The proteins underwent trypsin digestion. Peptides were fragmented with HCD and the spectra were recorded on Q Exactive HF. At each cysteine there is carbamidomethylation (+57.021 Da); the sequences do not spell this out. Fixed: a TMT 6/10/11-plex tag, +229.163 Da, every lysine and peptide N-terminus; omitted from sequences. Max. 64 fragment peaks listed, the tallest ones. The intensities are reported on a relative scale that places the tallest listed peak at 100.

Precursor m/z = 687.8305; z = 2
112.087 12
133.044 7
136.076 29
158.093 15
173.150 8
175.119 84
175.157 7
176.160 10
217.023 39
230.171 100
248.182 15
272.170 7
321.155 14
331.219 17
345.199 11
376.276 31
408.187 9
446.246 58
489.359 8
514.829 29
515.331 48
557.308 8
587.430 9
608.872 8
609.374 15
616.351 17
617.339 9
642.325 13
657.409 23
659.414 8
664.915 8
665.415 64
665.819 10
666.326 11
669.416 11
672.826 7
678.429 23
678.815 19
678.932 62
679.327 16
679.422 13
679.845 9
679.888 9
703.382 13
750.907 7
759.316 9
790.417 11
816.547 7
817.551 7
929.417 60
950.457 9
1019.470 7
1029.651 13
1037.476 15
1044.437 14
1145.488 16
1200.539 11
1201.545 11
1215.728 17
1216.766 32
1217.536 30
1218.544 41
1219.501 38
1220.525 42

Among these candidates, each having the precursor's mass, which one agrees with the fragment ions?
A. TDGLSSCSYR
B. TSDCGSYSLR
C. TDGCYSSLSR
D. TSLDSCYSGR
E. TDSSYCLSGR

Select A (TDGLSSCSYR). The b and y ion matches total 12 for A, 4 for B, 6 for C, 4 for D and 6 for E.

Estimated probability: 0.99
Identified fragments: 230.171 tag ion | 175.119 y1 | 929.417 y8 | 446.246 b2 | 136.076 immonium Y | 616.351 b4 | 331.219 b1 | 1037.476 b8 | 158.093 y1-NH3 | 1044.437 y9 | 321.155 y2-NH3 | 703.382 b5 | 112.087 immonium R-NH3 | 1201.545 b9 M+1 | 790.417 b6 | 1200.539 b9 | 759.316 y6 | 950.457 b7 | 408.187 y3-NH3 | 133.044 immonium C(cam) | 1019.470 b8-H2O